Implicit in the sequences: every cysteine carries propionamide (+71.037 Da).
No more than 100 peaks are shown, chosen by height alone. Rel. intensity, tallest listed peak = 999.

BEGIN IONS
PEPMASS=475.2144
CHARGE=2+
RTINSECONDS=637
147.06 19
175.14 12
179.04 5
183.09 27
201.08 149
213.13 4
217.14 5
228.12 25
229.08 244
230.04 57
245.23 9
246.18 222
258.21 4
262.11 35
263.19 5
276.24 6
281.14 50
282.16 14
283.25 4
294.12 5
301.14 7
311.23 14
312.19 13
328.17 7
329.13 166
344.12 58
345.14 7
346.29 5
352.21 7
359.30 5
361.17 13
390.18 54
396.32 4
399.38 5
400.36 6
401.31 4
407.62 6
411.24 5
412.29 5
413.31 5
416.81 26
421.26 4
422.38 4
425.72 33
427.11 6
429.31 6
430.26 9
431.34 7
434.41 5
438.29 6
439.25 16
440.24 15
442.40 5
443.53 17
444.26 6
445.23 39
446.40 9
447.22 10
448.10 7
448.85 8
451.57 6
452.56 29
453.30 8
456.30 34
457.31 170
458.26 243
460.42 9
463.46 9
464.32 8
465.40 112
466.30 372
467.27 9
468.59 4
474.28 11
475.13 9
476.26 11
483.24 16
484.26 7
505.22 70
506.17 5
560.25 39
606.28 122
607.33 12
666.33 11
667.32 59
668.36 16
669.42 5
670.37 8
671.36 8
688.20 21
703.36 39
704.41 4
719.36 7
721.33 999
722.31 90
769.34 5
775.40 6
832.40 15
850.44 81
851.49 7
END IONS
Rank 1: VEDTDQSR (0.99)
Measured neutral mass: 948.414 Da
Residues whose order the peaks leave open: S7-R8
Ions assigned: [(201.08, "a2+"), (229.08, "b2+"), (262.11, "y2+"), (344.12, "b3+"), (390.18, "y3+"), (416.81, "y7-H2O++"), (425.72, "y7++"), (445.23, "b4+"), (446.40, "b4+ isotope"), (466.30, "precursor-H2O++"), (505.22, "y4+"), (506.17, "y4+ isotope"), (560.25, "b5+"), (606.28, "y5+"), (607.33, "y5+ isotope"), (688.20, "b6+"), (703.36, "y6-H2O+"), (704.41, "y6-H2O+ isotope"), (721.33, "y6+"), (722.31, "y6+ isotope"), (850.44, "y7+"), (851.49, "y7+ isotope")]

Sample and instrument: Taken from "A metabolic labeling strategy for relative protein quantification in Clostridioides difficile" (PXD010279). Source organism: Clostridioides difficile 630. The study establishes 15N metabolic labeling for relative protein quantification in Clostridioides difficile 630Δerm. Cytosolic proteomes of cells grown in complex medium (BHI) and two minimal media (CDMM, CDCM), harvested in late exponential and early stationary phase in biological triplicates, were spiked with a 15N-labelled heavy standard and compared with label-free quantification (NSAF, LFQ). Experimental condition: strain: 630Δerm; material: cells; extract: cytosolic protein fraction; medium: brain heart infusion (BHI) complex medium; time: late exponential phase; internal standard: 15N-labelled cells grown on 15N-CDCM. The peptides result from digestion with trypsin. Instrument = LTQ Orbitrap Velos; fragmentation = CID. The fragment scans are low resolution (about ±0.5 m/z).